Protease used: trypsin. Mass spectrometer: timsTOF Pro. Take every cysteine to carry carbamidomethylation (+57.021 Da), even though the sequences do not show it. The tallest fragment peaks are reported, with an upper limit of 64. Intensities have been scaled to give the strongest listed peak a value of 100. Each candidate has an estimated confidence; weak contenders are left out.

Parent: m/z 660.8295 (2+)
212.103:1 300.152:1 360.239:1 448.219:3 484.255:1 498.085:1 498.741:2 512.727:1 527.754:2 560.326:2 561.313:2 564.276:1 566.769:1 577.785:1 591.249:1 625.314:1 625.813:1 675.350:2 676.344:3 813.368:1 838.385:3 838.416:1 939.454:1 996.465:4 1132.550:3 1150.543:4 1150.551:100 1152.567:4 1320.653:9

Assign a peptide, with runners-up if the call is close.
AVPGGTYDEAGRK
Assignment confidence: 99%

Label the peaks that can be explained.
360.24  y3 +GRK
560.33  y5 +EA
675.35  y6 +D
838.42  y7 +Y
939.45  y8 +T
996.47  y9 +G
498.74  y9^2
1150.55  y11 +PG
625.31  y12^2 +V
1132.55  y11-H2O
566.77  y11-H2O^2
1320.65  precursor
212.10  internal-PGG
625.81  y12^2 isotope